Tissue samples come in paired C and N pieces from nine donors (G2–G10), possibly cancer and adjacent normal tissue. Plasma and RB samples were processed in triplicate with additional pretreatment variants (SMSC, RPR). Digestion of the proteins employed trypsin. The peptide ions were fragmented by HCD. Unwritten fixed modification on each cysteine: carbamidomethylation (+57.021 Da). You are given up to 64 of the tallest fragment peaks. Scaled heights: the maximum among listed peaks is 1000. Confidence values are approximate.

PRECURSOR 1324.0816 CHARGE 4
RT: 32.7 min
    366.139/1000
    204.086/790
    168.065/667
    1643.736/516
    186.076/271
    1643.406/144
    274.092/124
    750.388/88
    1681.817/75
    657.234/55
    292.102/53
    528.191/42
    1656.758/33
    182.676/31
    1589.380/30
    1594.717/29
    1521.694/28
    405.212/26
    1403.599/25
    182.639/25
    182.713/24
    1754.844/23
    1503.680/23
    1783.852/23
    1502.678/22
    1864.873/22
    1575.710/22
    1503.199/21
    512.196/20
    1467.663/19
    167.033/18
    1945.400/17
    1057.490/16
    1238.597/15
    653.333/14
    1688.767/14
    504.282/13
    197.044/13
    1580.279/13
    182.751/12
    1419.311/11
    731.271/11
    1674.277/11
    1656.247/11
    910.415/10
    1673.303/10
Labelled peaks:
168.065 ox HexNAc-2H2O
186.076 ox HexNAc-H2O
204.086 ox HexNAc
366.139 ox HexHexNAc
405.212 b_3
504.282 b_4
512.196 ox HexHexNAcFuc
528.191 ox Hex2HexNAc
653.333 y_6
750.388 y_7
910.415 y_8
1057.490 y_9
1403.599 y_13
1502.678 y_14
1503.680 y_14 M+1
1580.279 Y0++
1681.817 Y1++
1688.767 y_16
1754.844 Y1+Fuc++
1783.852 y_17-H2O
1945.400 Y4++
Peptide call: YIQVVYLHNNNISVVGSSDFCPPGHNTK, glycosylated (about 2134 Da of glycan, composition uncertain) (90%)